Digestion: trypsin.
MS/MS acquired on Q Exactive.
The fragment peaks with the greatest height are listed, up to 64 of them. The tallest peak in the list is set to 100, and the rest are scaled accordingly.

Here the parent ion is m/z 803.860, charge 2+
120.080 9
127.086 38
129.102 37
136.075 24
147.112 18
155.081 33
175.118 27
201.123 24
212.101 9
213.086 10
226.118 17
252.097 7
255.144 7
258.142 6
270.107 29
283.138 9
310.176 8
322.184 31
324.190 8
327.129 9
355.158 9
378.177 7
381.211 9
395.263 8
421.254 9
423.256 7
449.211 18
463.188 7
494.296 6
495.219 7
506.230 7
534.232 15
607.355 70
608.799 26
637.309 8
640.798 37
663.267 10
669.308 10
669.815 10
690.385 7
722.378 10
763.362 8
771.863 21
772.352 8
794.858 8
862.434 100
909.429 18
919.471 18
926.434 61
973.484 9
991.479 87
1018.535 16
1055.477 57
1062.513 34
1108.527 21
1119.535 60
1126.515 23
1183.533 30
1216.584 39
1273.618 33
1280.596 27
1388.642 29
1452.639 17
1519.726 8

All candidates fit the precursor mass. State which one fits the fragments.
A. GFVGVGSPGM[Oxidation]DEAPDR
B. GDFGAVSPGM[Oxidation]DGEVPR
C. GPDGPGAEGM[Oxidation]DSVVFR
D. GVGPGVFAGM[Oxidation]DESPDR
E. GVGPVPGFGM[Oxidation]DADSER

Result: C, GPDGPGAEGM[Oxidation]DSVVFR.

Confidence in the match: 99%
Ion assignments: y8-CH4SO at 862.43, y9-CH4SO at 991.48, y5 at 607.36, y8 at 926.43, y11-CH4SO at 1119.54, y9 at 1055.48, y12-CH4SO at 1216.58, a2 at 127.09, y12²⁺ at 640.80, y10-CH4SO at 1062.51, b2 at 155.08, y13-CH4SO at 1273.62, y2 at 322.18, y11 at 1183.53, y14-CH4SO at 1388.64, b3 at 270.11, y1 at 175.12, y12 at 1280.60, y12-CH4SO²⁺ at 608.80, y10 at 1126.52, prec-CH4SO²⁺ at 771.86, y14 at 1452.64, int(PGA) at 226.12, b7-H2O at 534.23, y13²⁺+i at 669.82, int(PD) at 213.09, y6 at 722.38, b8-H2O at 663.27, y13²⁺ at 669.31, y3 at 421.25, int(GPG) at 212.10, int(GPGA) at 283.14, b4 at 327.13, int(PGAE) at 355.16, F immonium at 120.08, prec-H2O²⁺ at 794.86, y13-CH4SO²⁺ at 637.31, int(PDGPGA) at 495.22, b3-H2O at 252.10, b6-H2O at 463.19